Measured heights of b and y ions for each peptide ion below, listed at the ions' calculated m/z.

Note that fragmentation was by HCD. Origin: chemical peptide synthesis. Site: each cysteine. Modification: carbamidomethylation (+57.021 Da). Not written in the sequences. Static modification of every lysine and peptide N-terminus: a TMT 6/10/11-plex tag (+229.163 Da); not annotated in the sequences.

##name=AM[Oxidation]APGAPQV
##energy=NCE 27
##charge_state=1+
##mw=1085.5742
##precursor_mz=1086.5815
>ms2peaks
[969.503, 10] b8
[841.444, 1] b7
[786.381, 3] y8
[744.391, 100] b6
[673.354, 7] b5
[639.346, 8] y7
[616.333, 3] b4
[568.309, 43] y6
[519.280, 48] b3
[448.243, 11] b2
[414.235, 1] y4
[343.198, 17] y3
[301.207, 4] b1

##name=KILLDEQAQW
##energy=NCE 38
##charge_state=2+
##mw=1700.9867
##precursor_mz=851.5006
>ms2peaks
[1369.846, 2] b8
[1298.808, 8] b7
[1170.750, 9] b6
[1041.707, 17] b5
[926.680, 6] b4
[813.596, 11] b3
[749.456, 4] b9++
[700.512, 11] b2
[685.426, 19] b8++
[649.908, 58] b7++
[587.428, 21] b1
[585.879, 41] b6++
[521.357, 100] b5++
[333.156, 3] y2
[205.097, 7] y1

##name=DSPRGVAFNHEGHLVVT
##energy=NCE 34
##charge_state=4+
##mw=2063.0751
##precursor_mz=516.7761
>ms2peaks
[817.405, 4] b13++
[748.876, 22] b12++
[720.365, 15] b11++
[655.844, 10] b10++
[615.990, 4] b15+++
[587.314, 17] b9++
[582.967, 19] b14+++
[573.969, 26] y16+++
[545.273, 100] b13+++
[499.586, 14] b12+++
[480.579, 8] b11+++
[456.759, 3] b7++
[437.565, 4] b10+++
[345.197, 6] b1
[343.195, 1] b4++
[219.134, 11] y2
[120.066, 11] y1
[110.071, 28] imm. H

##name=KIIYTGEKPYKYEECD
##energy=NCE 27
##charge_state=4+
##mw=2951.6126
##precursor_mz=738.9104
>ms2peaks
[1332.598, 13] y8
[1127.061, 16] y14++
[1070.519, 42] y13++
[988.987, 16] y12++
[938.464, 9] y11++
[887.189, 12] b14+++
[845.432, 19] y9++
[844.175, 7] b13+++
[811.018, 12] b8++
[746.806, 14] b11+++
[632.389, 19] b7++
[627.720, 8] b10+++
[541.015, 45] b8+++
[539.357, 17] b5++
[488.833, 33] b4++
[407.302, 100] b3++
[350.760, 66] b2++
[294.218, 27] b1++
[294.075, 9] y2
[134.045, 3] y1

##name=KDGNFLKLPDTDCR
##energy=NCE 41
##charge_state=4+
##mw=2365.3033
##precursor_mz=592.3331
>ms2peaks
[1133.672, 3] b6
[1020.588, 4] b5
[890.448, 1] y13++
[876.388, 10] y7
[873.519, 4] b4
[832.935, 4] y12++
[763.304, 28] y6
[747.403, 1] y10++
[745.969, 2] b7++
[702.455, 4] b2
[678.061, 10] b12+++
[673.869, 2] y9++
[666.251, 4] y5
[617.327, 2] y8++
[606.036, 14] b10+++
[587.428, 1] b1
[567.340, 12] b6++
[551.224, 26] y4
[535.343, 9] b8+++
[510.798, 18] b5++
[497.648, 20] b7+++
[450.177, 2] y3
[437.263, 17] b4++
[382.156, 2] y6++
[380.242, 3] b3++
[351.731, 30] b2++
[335.150, 100] y2
[294.218, 2] b1++
[175.119, 13] y1